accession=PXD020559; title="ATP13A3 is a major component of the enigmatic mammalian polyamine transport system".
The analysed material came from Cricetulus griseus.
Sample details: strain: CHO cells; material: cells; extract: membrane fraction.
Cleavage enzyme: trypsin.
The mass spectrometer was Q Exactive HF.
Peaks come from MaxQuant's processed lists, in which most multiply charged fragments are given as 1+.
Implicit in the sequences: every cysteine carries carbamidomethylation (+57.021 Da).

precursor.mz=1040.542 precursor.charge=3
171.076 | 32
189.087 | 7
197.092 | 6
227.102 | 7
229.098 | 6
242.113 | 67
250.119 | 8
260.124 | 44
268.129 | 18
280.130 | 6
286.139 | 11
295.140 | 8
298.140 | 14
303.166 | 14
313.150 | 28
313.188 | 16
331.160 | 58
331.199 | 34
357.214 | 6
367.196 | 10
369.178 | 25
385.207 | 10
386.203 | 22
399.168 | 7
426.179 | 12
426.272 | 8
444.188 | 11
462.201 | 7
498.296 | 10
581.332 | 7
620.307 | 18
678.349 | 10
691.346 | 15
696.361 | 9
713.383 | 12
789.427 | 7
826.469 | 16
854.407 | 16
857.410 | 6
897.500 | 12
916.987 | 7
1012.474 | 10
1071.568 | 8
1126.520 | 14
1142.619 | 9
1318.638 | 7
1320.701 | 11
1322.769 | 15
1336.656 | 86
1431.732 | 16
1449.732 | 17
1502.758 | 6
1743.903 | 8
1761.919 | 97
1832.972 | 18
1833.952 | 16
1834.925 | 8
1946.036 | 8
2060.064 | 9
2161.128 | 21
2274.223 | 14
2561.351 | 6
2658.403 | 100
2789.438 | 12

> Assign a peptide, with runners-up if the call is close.
STAAMPSTVLTNIAPSKLPINSAYAGTMPSK
How sure: 99%
Could also be: none

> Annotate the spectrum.
y3 331.199; y6 620.307; y7 691.346; y8 854.407; y10 1012.474; y11 1126.520; y13 1336.656; y14 1449.732; y15^2 789.427; y17 1761.919; y18 1832.972; y18^2 916.987; y19 1946.036; y20 2060.064; y21 2161.128; y22 2274.223; y25 2561.351; b2 189.087; b3 260.124; b4 331.160; b5 462.201; b27 2658.403; b28 2789.438; y3-H2O 313.188; y13-H2O 1318.638; y14-H2O 1431.732; y17-H2O 1743.903; b2-H2O 171.076; b3-H2O 242.113; b4-H2O 313.150; b5-H2O 444.188; b27-H2O^2 1320.701; a4 303.166; internal MP 229.098; internal PST-H2O 268.129; internal PST 286.139; internal PSTV 385.207; internal INSA 386.203; internal PSKL 426.272; internal PSTVL 498.296

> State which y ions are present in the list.
y3, y6, y7, y8, y10, y11, y13, y14, y15, y17, y18, y19, y20, y21, y22 and y25.

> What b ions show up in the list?
b2, b3, b4, b5, b27 and b28.